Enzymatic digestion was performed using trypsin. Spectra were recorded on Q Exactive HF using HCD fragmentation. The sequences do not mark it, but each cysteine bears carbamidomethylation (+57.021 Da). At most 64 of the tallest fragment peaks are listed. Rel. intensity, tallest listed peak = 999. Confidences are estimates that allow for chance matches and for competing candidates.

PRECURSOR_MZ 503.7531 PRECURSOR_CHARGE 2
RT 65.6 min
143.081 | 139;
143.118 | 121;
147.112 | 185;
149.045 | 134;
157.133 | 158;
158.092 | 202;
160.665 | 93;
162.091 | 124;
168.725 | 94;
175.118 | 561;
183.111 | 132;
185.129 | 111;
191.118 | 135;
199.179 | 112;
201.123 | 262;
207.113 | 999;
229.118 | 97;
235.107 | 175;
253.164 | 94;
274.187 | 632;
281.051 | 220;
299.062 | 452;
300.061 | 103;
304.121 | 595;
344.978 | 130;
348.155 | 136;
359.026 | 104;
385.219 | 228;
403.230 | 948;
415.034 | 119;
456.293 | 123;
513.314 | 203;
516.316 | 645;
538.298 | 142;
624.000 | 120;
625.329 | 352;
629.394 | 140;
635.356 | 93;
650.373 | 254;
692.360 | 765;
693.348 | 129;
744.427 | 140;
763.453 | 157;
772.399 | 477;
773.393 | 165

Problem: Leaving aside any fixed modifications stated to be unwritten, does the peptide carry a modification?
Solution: No, there is none to report.

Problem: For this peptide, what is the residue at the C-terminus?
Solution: That is arginine (R).

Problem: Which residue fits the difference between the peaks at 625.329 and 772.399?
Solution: The distance between the peaks is 147.070, which fits the residue mass of phenylalanine (F), 147.068.

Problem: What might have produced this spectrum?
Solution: SFFSSYLR
ID confidence: high, 98%

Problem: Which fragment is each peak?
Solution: 207.113 a2, 175.118 y1, 772.399 y6, 625.329 y5, 158.092 y1-17, 235.107 b2, 538.298 y4
Likely also present: LREWTRPESLDLLEVR (4+, m/z 503.78): 274.187 y2, 403.230 y3, 516.316 y4, 629.394 y5, 744.427 y6